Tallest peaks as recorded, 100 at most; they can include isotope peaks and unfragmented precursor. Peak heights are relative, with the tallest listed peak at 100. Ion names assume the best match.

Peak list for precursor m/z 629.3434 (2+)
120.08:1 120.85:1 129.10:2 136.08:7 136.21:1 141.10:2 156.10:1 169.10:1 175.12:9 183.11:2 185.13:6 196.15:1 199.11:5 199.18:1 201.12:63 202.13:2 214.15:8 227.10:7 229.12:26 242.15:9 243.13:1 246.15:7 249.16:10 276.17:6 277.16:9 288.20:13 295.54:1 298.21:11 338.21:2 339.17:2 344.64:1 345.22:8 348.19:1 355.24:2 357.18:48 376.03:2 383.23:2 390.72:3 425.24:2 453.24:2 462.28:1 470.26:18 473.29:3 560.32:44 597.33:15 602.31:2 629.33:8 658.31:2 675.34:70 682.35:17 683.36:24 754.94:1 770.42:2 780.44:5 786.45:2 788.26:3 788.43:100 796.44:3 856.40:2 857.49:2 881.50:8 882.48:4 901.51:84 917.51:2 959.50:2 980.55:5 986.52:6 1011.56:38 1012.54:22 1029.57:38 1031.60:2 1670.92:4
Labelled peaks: 175.12 (y1+), 288.20 (y2+), 345.22 (y3+), 473.29 (y4+), 560.32 (y5+), 675.34 (y6+), 788.43 (y7+), 901.51 (y8+), 1029.57 (y9+), 229.12 (b2+), 357.18 (b3+), 470.26 (b4+), 658.31 (y6-NH3+), 770.42 (y7-H2O+), 1011.56 (y9-H2O+), 1012.54 (y9-NH3+), 339.17 (b3-H2O+), 453.24 (b4-NH3+), 201.12 (a2+), 214.15 (int IQ-CO), 242.15 (int IQ), 202.13 (a2+ M+1)
Peptide candidates:
  DIQLLDSQGIR - 99%
Monoisotopic mass: 1256.6725 Da
Backbone bonds with an ion: 9 of 10
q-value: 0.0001
Taxon: Trichoplusia ni
Observed mass: 1256.672 Da

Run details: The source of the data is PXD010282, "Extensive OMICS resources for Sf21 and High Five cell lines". Species in the dataset: Spodoptera frugiperda and Trichoplusia ni. Experimental condition: strain: High Five; material: cells; extract: tryptic peptides, high pH reversed-phase prefractionated; method: MaxQuant Andromeda peak list, HCD FTMS. Digestion enzyme: trypsin. Where isotope peaks gave a fragment's charge, it was converted to its singly charged m/z.